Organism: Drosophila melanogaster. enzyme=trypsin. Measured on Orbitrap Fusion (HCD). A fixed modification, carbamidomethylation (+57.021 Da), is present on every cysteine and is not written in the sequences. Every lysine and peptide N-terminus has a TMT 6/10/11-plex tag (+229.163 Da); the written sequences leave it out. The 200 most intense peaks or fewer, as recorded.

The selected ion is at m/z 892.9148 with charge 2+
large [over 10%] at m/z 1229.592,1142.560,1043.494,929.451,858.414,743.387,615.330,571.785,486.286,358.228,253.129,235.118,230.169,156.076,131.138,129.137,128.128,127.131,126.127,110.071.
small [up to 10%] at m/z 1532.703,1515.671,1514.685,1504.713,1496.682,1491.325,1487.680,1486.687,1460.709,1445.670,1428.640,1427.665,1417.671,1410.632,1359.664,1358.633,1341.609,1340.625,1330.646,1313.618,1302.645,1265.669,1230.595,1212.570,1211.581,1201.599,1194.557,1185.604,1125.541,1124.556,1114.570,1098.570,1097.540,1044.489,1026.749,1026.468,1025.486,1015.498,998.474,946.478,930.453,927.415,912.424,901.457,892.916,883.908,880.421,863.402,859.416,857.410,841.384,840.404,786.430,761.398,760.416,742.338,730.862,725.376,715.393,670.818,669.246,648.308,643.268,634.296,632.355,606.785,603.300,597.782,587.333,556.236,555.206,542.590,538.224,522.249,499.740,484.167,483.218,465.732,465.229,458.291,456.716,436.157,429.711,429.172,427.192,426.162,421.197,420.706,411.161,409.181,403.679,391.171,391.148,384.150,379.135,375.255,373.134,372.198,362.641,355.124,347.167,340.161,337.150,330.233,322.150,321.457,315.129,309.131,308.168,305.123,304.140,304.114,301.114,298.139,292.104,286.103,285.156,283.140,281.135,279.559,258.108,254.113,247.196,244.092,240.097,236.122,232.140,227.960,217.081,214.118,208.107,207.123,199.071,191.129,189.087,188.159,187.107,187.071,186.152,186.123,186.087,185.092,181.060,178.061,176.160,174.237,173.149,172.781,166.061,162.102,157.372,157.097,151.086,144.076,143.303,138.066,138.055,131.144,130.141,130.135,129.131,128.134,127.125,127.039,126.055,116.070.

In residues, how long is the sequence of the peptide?
Length: 14 residues.

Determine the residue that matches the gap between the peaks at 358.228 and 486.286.
For a gap of 128.058, the match is glutamine (Q), with residue mass 128.059.

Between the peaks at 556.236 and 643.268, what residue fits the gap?
The gap is 87.032, which matches serine (S), residue mass 87.032.

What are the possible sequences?
QQEQDANVSESSPH
Confidence: 0.99

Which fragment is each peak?
ion	m/z
Imm-H	110.071
tag reporter	126.127
tag reporter	127.125
tag reporter	127.131
tag reporter	128.128
tag reporter	128.134
tag reporter	129.131
tag reporter	129.137
tag reporter	130.135
tag reporter	130.141
tag reporter	131.138
tag reporter	131.144
y1-H2O	138.066
y1	156.076
internal SP-CO	157.097
internal SP	185.092
internal AN	186.087
internal NV-CO	186.123
internal DA	187.071
internal VS	187.107
internal SE-CO	189.087
internal SE-H2O	199.071
internal NV	214.118
internal SE	217.081
tag ion	230.169
y2-H2O	235.118
y2-H2O 13C	236.122
internal QE-H2O	240.097
internal QD	244.092
y2	253.129
internal QE	258.108
internal ANV	285.156
internal SES-H2O	286.103
internal DAN	301.114
internal SES	304.114
internal QDA	315.129
y3-H2O	322.150
a1	330.233
y3	340.161
internal EQD-H2O	355.124
b1	358.228
internal EQD	373.134
internal SESS	391.148
y4-H2O	409.181
y4	427.192
internal QDAN	429.172
a2	458.291
b2	486.286
y5-H2O	538.224
y5	556.236
a3	587.333
b3	615.330
y6	643.268
a4	715.393
b4-H2O	725.376
y7	742.338
b4	743.387
b5-H2O	840.404
b5-NH3	841.384
b5	858.414
b5 13C	859.416
prec-H2O 2+	883.908
prec 2+	892.916
a6	901.457
b6-NH3	912.424
y9	927.415
b6	929.451
b6 13C	930.453
a7	1015.498
b7-H2O	1025.486
b7-NH3	1026.468
b7	1043.494
b7 13C	1044.489
a8	1114.570
b8-H2O	1124.556
b8-NH3	1125.541
b8	1142.560
a9	1201.599
b9-H2O	1211.581
b9-NH3	1212.570
b9	1229.592
b9 13C	1230.595
a10	1330.646
b10-H2O	1340.625
b10-NH3	1341.609
b10	1358.633
a11	1417.671
b11-H2O	1427.665
b11-NH3	1428.640
b11	1445.670
a12	1504.713
b12-H2O	1514.685
b12	1532.703

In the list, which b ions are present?
b1, b2, b3, b4, b5, b6, b7, b8, b9, b10, b11 and b12.

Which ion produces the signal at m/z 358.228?
m/z 358.228 is assigned as b1, that is, the first residue (Q), charge 1+.

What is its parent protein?
F-actin-capping protein subunit beta (cpb, P48603), residues 196 to 209.